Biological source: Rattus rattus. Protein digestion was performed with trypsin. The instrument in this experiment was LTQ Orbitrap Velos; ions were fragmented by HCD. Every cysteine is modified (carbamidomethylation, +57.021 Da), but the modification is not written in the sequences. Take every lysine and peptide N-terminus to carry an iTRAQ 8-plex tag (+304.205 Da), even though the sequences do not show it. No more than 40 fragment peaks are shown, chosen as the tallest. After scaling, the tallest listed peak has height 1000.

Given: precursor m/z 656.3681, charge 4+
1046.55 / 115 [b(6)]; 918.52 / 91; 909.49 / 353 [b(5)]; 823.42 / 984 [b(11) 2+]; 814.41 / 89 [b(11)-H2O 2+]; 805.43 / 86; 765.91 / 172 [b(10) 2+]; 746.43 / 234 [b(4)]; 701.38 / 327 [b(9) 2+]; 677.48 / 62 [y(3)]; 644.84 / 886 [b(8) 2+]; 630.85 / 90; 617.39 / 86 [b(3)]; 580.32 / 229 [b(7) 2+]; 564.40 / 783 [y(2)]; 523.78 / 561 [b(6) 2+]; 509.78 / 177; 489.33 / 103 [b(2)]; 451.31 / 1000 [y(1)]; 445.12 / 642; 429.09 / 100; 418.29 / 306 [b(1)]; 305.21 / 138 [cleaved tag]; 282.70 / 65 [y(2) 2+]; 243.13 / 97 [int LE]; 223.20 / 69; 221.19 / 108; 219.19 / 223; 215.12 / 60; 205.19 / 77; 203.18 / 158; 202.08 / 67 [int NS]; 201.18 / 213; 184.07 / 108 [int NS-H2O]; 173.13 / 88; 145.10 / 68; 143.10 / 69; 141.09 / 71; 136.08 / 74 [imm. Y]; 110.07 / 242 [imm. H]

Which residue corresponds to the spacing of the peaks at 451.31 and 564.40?
The distance between the peaks is 113.09, which fits the residue mass of leucine or isoleucine (L/I), 113.08.

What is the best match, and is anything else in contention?
IAQEYHLELEDVNSLLK 0.99